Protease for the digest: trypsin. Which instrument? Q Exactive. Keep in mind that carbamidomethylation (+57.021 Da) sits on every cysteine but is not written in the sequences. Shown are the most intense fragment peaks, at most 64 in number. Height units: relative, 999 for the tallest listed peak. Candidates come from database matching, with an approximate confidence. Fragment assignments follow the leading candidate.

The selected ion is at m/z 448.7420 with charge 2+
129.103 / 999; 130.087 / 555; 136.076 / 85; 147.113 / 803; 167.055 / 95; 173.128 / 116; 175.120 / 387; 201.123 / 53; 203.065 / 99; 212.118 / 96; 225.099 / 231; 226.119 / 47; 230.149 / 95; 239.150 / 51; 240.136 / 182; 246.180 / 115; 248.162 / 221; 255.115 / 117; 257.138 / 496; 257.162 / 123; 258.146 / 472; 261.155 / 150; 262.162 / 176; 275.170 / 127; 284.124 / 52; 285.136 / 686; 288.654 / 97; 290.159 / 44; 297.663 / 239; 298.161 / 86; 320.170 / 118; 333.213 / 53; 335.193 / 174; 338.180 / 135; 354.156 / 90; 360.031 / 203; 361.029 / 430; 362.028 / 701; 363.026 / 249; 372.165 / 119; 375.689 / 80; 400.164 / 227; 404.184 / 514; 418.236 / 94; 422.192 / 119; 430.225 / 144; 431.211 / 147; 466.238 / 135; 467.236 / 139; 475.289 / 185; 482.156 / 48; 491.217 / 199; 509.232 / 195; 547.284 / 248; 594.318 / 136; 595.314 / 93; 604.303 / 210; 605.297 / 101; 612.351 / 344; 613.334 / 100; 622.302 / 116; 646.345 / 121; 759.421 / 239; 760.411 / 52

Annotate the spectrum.
147.113 y1 | 275.170 y2 | 475.289 y4 | 612.351 y5 | 759.421 y6 | 285.136 b2 | 422.192 b3 | 509.232 b4 | 255.115 b4++ | 622.302 b5 | 375.689 b6++ | 129.103 y1-H2O | 130.087 y1-NH3 | 257.162 y2-H2O | 258.146 y2-NH3 | 595.314 y5-NH3 | 298.161 y5-NH3++ | 404.184 b3-H2O | 491.217 b4-H2O | 604.303 b5-H2O | 257.138 a2 | 594.318 a5 | 173.128 int(SI-CO) | 201.123 int(SI) | 225.099 int(HS) | 354.156 int(FHS-H2O) | 372.165 int(FHS)

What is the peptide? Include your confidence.
HFHSIQK (confident)

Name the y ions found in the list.
y1, y2, y4, y5 and y6.